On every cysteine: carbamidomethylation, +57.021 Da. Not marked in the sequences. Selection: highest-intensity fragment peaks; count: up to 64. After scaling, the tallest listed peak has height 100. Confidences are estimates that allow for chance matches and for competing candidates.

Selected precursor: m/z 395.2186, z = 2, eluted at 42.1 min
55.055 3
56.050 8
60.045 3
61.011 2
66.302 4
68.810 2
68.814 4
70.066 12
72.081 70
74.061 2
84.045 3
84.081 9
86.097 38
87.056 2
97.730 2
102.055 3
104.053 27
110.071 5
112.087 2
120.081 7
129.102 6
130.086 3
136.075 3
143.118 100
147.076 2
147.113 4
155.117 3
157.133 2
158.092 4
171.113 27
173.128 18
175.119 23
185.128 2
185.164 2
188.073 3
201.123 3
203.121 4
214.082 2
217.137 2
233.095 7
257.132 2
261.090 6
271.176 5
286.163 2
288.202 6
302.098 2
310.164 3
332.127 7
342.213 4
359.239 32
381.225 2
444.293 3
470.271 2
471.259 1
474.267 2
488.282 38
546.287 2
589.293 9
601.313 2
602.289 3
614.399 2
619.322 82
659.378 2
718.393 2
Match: AVMEALR (99%)
Modifications: none | Chemical formula: C33H60N10O10S | Calculated monoisotopic mass: 788.4215 Da | Mass error: +1.5 ppm | Backbone bonds with an ion: 6 of 6 | Organism: Mus musculus | Measured neutral mass: 788.423 Da
Peaks accounted for: 72.081 -> immonium V; 84.045 -> immonium E-H2O; 86.097 -> immonium L/I; 102.055 -> immonium E; 104.053 -> immonium M; 112.087 -> immonium R-NH3; 143.118 -> a2; 157.133 -> int AL-CO; 158.092 -> y1-NH3; 171.113 -> b2; 175.119 -> y1; 185.128 -> int AL; 233.095 -> int ME-CO; 261.090 -> int ME; 271.176 -> y2-NH3; 288.202 -> y2; 310.164 -> y5^2+; 332.127 -> int MEA; 342.213 -> y3-NH3; 359.239 -> y3; 470.271 -> y4-H2O; 471.259 -> y4-NH3; 488.282 -> y4; 601.313 -> y5-H2O; 602.289 -> y5-NH3; 619.322 -> y5; 718.393 -> y6

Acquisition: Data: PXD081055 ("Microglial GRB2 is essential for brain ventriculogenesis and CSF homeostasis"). The biological source of the sample is Mus musculus. Sample conditions: material: whole brain; genotype: microglia-specific Grb2 knockout (Cx3cr1-Cre Grb2 fl/fl); health: hydrocephalus. Protein cleavage by trypsin. Acquisition details: instrument Q Exactive Plus, fragmentation HCD.